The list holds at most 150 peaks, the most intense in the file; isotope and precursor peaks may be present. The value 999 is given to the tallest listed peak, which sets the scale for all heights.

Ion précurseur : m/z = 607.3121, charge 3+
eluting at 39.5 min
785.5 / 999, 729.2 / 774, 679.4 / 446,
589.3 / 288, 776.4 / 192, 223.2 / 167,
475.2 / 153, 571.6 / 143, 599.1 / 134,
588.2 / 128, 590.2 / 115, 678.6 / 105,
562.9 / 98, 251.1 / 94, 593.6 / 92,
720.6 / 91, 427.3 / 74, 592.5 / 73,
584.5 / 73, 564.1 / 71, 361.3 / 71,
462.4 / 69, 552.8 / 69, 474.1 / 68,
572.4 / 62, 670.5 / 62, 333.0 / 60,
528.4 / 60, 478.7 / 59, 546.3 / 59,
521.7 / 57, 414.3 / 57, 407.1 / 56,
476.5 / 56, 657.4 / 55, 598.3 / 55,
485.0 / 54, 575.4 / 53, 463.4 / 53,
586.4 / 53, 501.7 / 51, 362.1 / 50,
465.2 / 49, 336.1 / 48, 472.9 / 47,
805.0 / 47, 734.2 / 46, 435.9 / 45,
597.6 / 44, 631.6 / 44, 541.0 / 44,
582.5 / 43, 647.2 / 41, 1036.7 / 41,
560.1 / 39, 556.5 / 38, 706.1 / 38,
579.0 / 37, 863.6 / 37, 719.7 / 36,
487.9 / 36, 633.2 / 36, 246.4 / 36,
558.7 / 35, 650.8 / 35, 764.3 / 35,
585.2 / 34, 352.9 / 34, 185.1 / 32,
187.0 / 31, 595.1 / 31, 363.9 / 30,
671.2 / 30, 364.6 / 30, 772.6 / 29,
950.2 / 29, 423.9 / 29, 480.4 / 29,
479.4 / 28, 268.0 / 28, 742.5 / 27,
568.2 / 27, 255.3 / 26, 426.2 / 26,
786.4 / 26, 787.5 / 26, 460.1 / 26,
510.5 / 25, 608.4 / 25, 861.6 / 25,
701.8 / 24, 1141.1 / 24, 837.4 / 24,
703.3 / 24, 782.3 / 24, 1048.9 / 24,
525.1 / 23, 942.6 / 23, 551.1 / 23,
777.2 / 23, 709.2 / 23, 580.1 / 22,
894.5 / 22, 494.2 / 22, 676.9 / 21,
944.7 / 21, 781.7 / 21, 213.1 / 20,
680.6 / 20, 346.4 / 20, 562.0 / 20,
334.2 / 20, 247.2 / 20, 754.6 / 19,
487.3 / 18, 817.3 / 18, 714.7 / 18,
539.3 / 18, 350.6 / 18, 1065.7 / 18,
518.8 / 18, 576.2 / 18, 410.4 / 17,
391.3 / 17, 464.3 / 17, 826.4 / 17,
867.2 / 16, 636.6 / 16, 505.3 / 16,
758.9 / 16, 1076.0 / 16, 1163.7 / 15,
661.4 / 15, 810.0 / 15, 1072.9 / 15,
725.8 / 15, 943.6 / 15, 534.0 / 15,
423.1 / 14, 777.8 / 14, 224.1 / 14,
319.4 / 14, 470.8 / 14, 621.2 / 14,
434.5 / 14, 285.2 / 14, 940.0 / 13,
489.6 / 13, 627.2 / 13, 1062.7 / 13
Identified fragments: 679.4 (y(13)^2+) | 729.2 (y(14)^2+) | 785.5 (y(15)^2+) | 251.1 (b(2)) | 657.4 (b(6)) | 942.6 (b(9)) | 571.6 (b(11)^2+) | 776.4 (y(15)-H2O^2+) | 562.9 (b(11)-H2O^2+) | 223.2 (a(2)) | 678.6 (y(6) or b(13)^2+) | 943.6 (b(9) isotope)
ID: SYIVGHTPSQ(deam)ADVAVFK - very likely, 85%; alternatively another sequence or form - long shot, 15%
Bond coverage: 6 of 16
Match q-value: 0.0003
Precursor neutral mass: 1818.914 Da

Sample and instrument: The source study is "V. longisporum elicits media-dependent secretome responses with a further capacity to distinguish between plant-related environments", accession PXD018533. Species: Verticillium longisporum. Supernatant proteins precipitated with TCA/acetone, separated by 12% SDS-PAGE, lanes cut into ten slices, in-gel trypsin digestion; C18 PepMap nano-LC with LTQ Velos Pro MS/MS; Proteome Discoverer Sequest/Mascot search, spectral counting. Recorded for this sample: strain: Vl43; material: culture supernatant (exoproteome); medium: simulated xylem medium; time: 4 days in test medium after 4 days pre-culture. Peptides were produced with trypsin as the protease. For these measurements the instrument was LTQ Orbitrap Velos and fragmentation was done by CID. Fragment tolerance: 0.5 m/z.